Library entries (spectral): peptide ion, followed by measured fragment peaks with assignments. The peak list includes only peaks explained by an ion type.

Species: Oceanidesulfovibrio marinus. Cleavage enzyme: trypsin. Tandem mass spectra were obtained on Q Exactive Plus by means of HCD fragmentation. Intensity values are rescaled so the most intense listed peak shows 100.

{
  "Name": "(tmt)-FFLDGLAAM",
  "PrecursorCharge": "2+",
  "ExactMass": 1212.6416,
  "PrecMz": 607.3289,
  "m_z": [104.053,115.087,120.081,143.081,143.118,150.058,171.113,173.056,221.095,229.118,230.170,242.149,286.140,292.132,349.243,377.238,524.306,609.398,637.389,752.417,809.439,894.527,904.509,922.523,993.559,1064.598],
  "int": [8.2,4.6,3.6,7.5,2.6,66.5,2.3,1.6,34.6,4.0,7.5,1.5,1.4,3.0,1.7,7.1,13.3,1.5,10.9,18.1,100.0,13.4,1.8,36.0,13.7,2.4],
  "annotation": ["imm(M)","AA-CO internal","imm(F)","AA internal","GL-CO internal","y1","GL internal","DG internal","y2","LD internal","cleaved tag","GLA internal","LDG internal","y3","a1","b1","b2","a3","b3","b4","b5","a6","b6-H2O","b6","b7","b8"]
}
Estimated probability: 99%

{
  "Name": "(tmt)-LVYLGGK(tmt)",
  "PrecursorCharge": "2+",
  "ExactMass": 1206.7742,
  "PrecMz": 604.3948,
  "m_z": [230.170,315.259,343.254,376.275,414.328,433.297,442.322,490.318,577.393,595.391,690.475,718.470,766.465,775.494,832.511,865.534],
  "int": [100.0,33.8,91.5,11.2,9.4,12.5,72.1,65.6,3.7,1.8,3.7,25.9,57.5,5.6,3.1,49.3],
  "annotation": ["cleaved tag","a1","b1","y1","a2","y2","b2","y3","a3","precursor-H2O²⁺","a4","b4","y5","b5","b6","y6"]
}
Estimated probability: 90%

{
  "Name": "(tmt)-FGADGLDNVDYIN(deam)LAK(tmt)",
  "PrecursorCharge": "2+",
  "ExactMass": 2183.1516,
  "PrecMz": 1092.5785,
  "m_z": [136.075,230.170,349.243,376.275,377.238,434.261,447.312,477.302,505.297,560.396,620.324,658.397,675.424,677.347,762.436,788.507,790.429,905.457,951.571,1019.499,1066.599,1083.579,1084.075,1118.567,1233.595,1279.709,1394.739,1396.657,1509.743,1564.843,1624.768,1737.850,1808.900],
  "int": [3.0,31.2,4.2,27.7,11.7,4.0,22.1,2.0,7.4,100.0,59.1,2.1,43.2,3.8,2.2,6.7,6.3,27.6,17.8,5.6,6.7,8.6,13.0,7.4,22.8,10.5,2.0,7.7,12.4,11.7,25.9,3.3,3.0],
  "annotation": ["imm(Y)","cleaved tag","a1","y1","b1","b2","y2","a3","b3","y3","b4","y4-NH3","y4","b5","a6","y5","b6","b7","y6","b8","y7","precursor-H2O²⁺","precursor-NH3²⁺","b9","b10","y9","y10","b11","b12","y12","b13","b14","b15"]
}
Estimated probability: 90%

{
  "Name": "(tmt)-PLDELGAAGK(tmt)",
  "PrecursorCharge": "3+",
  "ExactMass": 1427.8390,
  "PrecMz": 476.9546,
  "m_z": [102.055,115.087,143.082,229.118,230.170,252.671,376.275,433.297,440.304,504.334,555.334,575.373,632.393,656.380,684.377,797.465,854.483,925.523],
  "int": [8.6,7.5,6.5,8.0,40.5,9.1,59.7,100.0,5.5,59.6,22.9,7.3,18.0,5.7,63.8,7.0,36.4,7.3],
  "annotation": ["imm(E)","AA-CO internal","AA internal","LD internal","cleaved tag","y3²⁺","y1","y2","b2","y3","b3","y4","y5","a4","b4","b5","b6","b7"]
}
Estimated probability: 99%

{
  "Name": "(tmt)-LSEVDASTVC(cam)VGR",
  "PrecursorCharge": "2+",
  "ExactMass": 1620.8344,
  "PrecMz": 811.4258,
  "m_z": [112.087,133.043,158.092,175.119,215.114,230.170,232.111,232.140,260.106,314.182,315.259,331.208,343.254,430.285,474.212,491.239,531.332,559.328,658.396,773.423,778.391,802.419,802.919,844.463,849.424,931.494,964.449,1014.530,1032.543,1063.520,1113.598,1131.606,1192.563,1279.593,1291.640],
  "int": [7.4,11.0,11.3,42.5,10.8,100.0,8.3,14.6,9.6,8.3,45.3,9.2,85.2,23.6,11.6,11.7,10.0,43.7,21.6,94.1,11.1,36.9,41.2,10.9,96.6,13.0,25.5,10.8,9.4,21.9,7.9,11.0,11.3,50.7,5.8],
  "annotation": ["imm(R-NH3)","imm(C(cam))","y1-NH3","y1","y2-NH3","cleaved tag","VC(cam)-CO internal","y2","VC(cam) internal","y3-NH3","a1","y3","b1","b2","y4-NH3","y4","a3","b3","b4","b5","y7","precursor-H2O²⁺","precursor-H2O²⁺ iso1","b6","y8","b7","y9","b8-H2O","b8","y10","b9-H2O","b9","y11","y12","b10"]
}
Estimated probability: 99%